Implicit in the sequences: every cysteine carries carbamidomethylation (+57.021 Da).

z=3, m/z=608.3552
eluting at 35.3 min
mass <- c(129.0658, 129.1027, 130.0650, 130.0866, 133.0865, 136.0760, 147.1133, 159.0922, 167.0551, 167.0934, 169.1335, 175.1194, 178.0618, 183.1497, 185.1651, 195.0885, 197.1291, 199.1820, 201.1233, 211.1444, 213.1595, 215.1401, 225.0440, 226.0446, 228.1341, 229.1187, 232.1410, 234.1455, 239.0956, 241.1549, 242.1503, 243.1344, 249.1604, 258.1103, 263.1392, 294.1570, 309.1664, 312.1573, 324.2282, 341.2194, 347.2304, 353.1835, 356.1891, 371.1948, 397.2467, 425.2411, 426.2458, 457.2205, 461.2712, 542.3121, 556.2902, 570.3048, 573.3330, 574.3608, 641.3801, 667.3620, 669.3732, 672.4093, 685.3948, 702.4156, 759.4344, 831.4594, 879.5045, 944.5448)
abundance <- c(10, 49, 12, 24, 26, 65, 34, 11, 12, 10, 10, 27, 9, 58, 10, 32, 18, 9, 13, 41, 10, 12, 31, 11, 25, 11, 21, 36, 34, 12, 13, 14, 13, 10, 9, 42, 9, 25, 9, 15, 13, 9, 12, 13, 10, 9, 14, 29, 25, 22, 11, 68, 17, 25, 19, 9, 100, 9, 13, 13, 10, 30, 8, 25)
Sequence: GHVYLVPLLEQLNLSK, 99%
Mods: none
Formula: C85H139N21O23
Mass error: +4.7 ppm
Explained intensity: 71%
Bond coverage: 13 of 15
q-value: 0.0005
Source protein: Putative 2-deoxycytidine 5-triphosphate deaminase (NITMOv2_4080, A0A0K2GHY9)
Protein positions: 92-107
Species: Nitrospira moscoviensis
Order not shown by the fragments: G1-H2, P7-L8
Marked peaks: 129.1027 y1-H2O, 130.0866 y1-NH3, 136.0760 imm. Y, 147.1133 y1, 167.0934 a2, 169.1335 int VP-CO, 183.1497 int PL-CO, 185.1651 int LV-CO, 195.0885 b2, 197.1291 int VP, 201.1233 int LS, 211.1444 int PL, 213.1595 int LV, 215.1401 int LE-CO, 228.1341 int LN, 234.1455 y2, 242.1503 int QL, 243.1344 int LE, 258.1103 int EQ, 263.1392 int VY, 294.1570 b3, 324.2282 int PLL, 341.2194 int LNL, 347.2304 y3, 353.1835 int LEQ-H2O, 371.1948 int LEQ, 457.2205 b4, 461.2712 y4, 542.3121 a5, 570.3048 b5, 574.3608 y5, 641.3801 a6, 669.3732 b6, 685.3948 y6-NH3, 702.4156 y6, 831.4594 y7, 879.5045 b8, 944.5448 y8

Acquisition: The sample was prepared from Nitrospira moscoviensis. Deep discovery proteomics of the nitrite-oxidizing bacterium Nitrospira moscoviensis grown on nitrite in a membrane bioreactor, to confirm expression of a genome-scale metabolic model. A soluble/whole-cell protein digest was split into 8 high pH reversed-phase fractions, and a membrane protein fraction was digested with five protease schemes; each was injected in duplicate. Experimental condition: strain: M-1; genome: NZ_CP011801.1; material: cells; medium: NOB mineral salts medium with nitrite; setting: membrane bioreactor, steady state; extract: membrane protein fraction (DDM solubilised). The proteins underwent trypsin digestion. Mass spectrometer used: Q Exactive.